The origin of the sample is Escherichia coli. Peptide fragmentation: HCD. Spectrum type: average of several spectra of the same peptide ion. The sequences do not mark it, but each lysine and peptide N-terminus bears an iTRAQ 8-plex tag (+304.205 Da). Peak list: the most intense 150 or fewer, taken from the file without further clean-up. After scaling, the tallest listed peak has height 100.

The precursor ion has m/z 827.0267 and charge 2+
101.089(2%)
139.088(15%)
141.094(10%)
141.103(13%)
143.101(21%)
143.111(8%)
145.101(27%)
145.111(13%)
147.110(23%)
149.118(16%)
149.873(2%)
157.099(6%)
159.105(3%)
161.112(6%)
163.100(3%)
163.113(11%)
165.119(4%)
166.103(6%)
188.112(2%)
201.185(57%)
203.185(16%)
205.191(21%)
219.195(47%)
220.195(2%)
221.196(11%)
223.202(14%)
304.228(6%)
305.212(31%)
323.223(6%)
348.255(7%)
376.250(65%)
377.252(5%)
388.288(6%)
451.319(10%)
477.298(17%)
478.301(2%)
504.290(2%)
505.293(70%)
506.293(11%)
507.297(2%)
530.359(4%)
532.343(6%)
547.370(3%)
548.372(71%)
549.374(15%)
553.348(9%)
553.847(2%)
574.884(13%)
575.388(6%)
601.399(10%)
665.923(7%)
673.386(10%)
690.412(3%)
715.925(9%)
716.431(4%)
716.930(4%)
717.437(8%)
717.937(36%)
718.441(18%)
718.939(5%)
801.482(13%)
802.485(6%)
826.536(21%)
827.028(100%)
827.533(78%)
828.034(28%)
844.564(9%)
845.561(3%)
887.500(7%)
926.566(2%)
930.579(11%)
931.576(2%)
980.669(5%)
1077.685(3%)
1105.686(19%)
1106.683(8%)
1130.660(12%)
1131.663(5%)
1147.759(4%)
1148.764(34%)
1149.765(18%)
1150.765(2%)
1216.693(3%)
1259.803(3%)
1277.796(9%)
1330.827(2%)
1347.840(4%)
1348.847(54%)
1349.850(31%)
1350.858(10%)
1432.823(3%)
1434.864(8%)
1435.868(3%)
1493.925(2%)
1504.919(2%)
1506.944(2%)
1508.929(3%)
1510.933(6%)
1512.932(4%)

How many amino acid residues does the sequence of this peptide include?
7 residues long.

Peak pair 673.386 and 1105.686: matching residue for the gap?
Gap of 432.300 observed, consistent with residue mass 432.300 for lysine (K) with an iTRAQ 8-plex tag.

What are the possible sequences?
AEPAKPK
Certainty: 0.99

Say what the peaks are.
- 305.212: tag ion
- 348.255: a1
- 376.250: b1
- 377.252: b1 isotope
- 451.319: y1
- 477.298: a2
- 478.301: a2 isotope
- 505.293: b2
- 506.293: b2 isotope
- 507.297: b2 2nd isotope
- 530.359: y2-H2O
- 548.372: y2
- 549.374: y2 isotope
- 553.348: b5(2+)
- 553.847: b5(2+) isotope
- 574.884: y5(2+)
- 575.388: y5(2+) isotope
- 601.399: int(PAK)
- 673.386: b4
- 827.028: parent(2+)
- 827.533: parent(2+) isotope
- 828.034: parent(2+) 2nd isotope
- 980.669: y3
- 1077.685: a5
- 1105.686: b5
- 1106.683: b5 isotope
- 1148.764: y5
- 1149.765: y5 isotope
- 1150.765: y5 2nd isotope
- 1259.803: y6-H2O
- 1277.796: y6

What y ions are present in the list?
y1, y2, y3, y5 and y6.